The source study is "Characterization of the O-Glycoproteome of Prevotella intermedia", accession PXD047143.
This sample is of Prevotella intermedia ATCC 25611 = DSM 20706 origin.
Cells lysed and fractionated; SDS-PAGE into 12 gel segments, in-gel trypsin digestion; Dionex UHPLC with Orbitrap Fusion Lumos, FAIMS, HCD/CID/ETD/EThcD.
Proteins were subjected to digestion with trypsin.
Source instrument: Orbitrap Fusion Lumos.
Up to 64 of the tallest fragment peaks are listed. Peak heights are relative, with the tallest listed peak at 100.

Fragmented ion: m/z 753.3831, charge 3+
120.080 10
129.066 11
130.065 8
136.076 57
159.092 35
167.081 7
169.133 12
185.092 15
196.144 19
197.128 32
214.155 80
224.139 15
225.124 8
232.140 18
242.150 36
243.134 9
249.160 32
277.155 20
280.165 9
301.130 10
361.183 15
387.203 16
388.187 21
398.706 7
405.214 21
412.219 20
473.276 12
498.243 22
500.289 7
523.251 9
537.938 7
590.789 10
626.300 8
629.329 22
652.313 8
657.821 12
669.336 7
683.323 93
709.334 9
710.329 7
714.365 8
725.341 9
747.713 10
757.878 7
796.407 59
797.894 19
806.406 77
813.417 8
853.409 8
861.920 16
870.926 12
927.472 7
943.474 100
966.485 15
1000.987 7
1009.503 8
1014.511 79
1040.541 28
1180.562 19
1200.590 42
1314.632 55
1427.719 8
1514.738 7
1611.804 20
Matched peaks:
mz,ion
120.08,Imm-F
136.08,Imm-Y
159.09,Imm-W
167.08,PS-H2O internal
185.09,PS internal
214.16,a(2)
224.14,b(2)-H2O
225.12,b(2)-NH3
232.14,y(2)
242.15,b(2)
243.13,IE internal
249.16,IY-CO internal
277.16,IY internal
301.13,NW internal
361.18,y(3)
387.20,b(3)-H2O
388.19,b(3)-NH3
398.71,y(7) 2+
405.21,b(3)
412.22,PSIN internal
498.24,y(4)
500.29,b(4)-H2O
626.30,y(5)
629.33,b(5)-H2O
657.82,y(11) 2+
669.34,PSINWA internal
683.32,y(6)
714.37,y(12) 2+
747.71,precursor-NH3 3+
757.88,y(13) 2+
796.41,y(7)
797.89,y(14)-NH3 2+
806.41,y(14) 2+
813.42,b(7)-H2O
861.92,y(15)-H2O 2+
870.93,y(15) 2+
927.47,y(16) 2+
943.47,y(8)
1014.51,y(9)
1040.54,b(9)-H2O
1200.59,y(10)
1314.63,y(11)
1427.72,y(12)
1514.74,y(13)
1611.80,y(14)
Rank 1: QIYIEPSINWAFLGQHEGR
Posterior probability: 99%
Runners-up: -
Modified residues: none | Chemical formula: C104H152N28O29 | Precursor error: -0.2 ppm | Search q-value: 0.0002 | Termini: one end was not made by the enzyme | Stretches of unproven order: Q1-I2, G18-R19